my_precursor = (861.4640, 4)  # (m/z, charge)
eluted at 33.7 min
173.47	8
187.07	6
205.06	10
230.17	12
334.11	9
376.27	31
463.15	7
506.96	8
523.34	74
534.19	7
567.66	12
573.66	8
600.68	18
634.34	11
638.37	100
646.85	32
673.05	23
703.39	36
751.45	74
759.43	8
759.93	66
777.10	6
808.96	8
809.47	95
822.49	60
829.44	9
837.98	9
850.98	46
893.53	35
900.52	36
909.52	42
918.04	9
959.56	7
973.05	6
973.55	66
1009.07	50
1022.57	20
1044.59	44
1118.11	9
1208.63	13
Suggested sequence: [TMT6plex]-AAFDEGK[TMT6plex]DLLVTVQAAM[Oxidation]GEEAAIDFK[TMT6plex], 0.99
Mods: a TMT 6/10/11-plex tag on the N-terminus, a TMT 6/10/11-plex tag on K7, oxidation on M17 and a TMT 6/10/11-plex tag on K26
Molecular formula: C145[13C]12H251N32[15N]3O48S
Calculated mass: 3441.8310 Da
Mass error: -1.2 ppm
Bond coverage: 17 of 25
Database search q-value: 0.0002
Protein match: Eukaryotic translation initiation factor 5A (CTHT_0029800, G0S8G5)
Peaks accounted for: 187.07: int(EG); 205.06: int(M[Oxidation]G); 230.17: tag ion; 334.11: int(M[Oxidation]GE); 376.27: y1; 463.15: int(M[Oxidation]GEE); 523.34: y2; 634.34: b4; 638.37: y3; 646.85: b8^2; 703.39: b9^2; 751.45: y4; 759.93: b10^2; 809.47: b11^2; 822.49: y5; 850.98: b12-18^2; 893.53: y6; 900.52: b13-18^2; 909.52: b13^2; 973.55: b14^2; 1009.07: b15^2; 1022.57: y7; 1044.59: b16^2; 1118.11: b17^2; 1208.63: y9

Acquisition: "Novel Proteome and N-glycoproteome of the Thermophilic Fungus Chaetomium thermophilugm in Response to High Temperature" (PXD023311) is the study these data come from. The sample was sourced from Thermochaetoides thermophila. The sample: strain: CGMCC 3.17990; material: mycelium; medium: CCM medium; time: 3 days growth; temperature: 30, 50 and 55 °C mixed in one TMT set; fraction: 3. Cleaved with trypsin. Peptides were fragmented with HCD and the spectra were recorded on Q Exactive Plus.